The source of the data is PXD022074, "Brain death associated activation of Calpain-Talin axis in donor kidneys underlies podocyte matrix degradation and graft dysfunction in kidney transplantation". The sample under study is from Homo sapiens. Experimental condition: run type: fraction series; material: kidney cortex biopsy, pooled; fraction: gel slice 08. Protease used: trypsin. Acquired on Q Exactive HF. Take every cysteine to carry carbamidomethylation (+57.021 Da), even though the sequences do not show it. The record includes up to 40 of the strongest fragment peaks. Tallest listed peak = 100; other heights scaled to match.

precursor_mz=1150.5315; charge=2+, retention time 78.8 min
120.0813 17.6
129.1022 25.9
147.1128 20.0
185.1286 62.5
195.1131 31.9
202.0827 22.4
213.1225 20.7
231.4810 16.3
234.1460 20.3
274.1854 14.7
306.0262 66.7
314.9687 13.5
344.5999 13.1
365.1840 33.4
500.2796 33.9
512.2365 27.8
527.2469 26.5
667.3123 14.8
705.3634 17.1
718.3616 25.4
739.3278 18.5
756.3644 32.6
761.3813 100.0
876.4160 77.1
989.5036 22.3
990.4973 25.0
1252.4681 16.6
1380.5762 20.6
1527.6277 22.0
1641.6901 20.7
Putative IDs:
1) SNIMTLLFQCMQDSMPEVR, probable, 90%
Chemical formula: C96H158N26O31S4
Cleavages seen: 6 of 18
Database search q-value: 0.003
Measured neutral mass: 2299.048 Da
Order taken from the database: S1-N2, I3-L7, Q9-D13, S14-M15, P16-E17, V18-R19
Interpreted peaks:
Imm-F	120.0813
b2	202.0827
y2	274.1854
y4	500.2796
y6	718.3616
y11	1380.5762
y12	1527.6277